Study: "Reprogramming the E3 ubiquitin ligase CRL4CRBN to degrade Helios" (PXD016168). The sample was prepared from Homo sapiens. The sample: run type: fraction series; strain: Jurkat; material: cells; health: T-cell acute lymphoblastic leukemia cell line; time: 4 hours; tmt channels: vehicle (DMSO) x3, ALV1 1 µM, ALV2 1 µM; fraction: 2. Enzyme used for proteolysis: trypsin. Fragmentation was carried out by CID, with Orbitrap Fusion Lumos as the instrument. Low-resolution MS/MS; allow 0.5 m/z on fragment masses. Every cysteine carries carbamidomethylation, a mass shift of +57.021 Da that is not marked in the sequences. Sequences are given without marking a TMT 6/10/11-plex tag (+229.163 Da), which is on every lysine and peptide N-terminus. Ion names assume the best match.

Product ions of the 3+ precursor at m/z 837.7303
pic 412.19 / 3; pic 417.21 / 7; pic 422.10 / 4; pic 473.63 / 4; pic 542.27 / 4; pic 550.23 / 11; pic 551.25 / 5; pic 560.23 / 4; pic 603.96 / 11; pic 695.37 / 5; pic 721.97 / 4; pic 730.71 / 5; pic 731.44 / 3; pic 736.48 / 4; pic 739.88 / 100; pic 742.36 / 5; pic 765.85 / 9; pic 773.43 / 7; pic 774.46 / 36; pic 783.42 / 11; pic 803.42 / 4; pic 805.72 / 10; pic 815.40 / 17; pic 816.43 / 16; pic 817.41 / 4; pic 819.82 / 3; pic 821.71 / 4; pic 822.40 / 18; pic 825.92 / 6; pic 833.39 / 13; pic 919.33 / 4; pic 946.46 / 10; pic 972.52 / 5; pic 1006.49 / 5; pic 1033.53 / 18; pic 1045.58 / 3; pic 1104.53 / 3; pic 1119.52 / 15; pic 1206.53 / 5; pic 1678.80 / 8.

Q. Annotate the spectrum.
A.
422.10 → y3+
550.23 → y4+
736.48 → y6+
833.39 → y7+
417.21 → y7++
946.46 → y8+
1033.53 → y9+
1104.53 → y10+
919.33 → b6+
1006.49 → b7+
1119.52 → b8+
560.23 → b8++
1206.53 → b9+
603.96 → b9++
739.88 → b12++
783.42 → b13++
1678.80 → b14+
1045.58 → b18++
815.40 → y7-H2O+
695.37 → b11-H2O++
774.46 → b13-H2O++
972.52 → b17-H2O++
551.25 → y4+ isotope

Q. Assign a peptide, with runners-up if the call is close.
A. DCVSNNSLSSNASLPSVQSCR
Chance of being right: 99%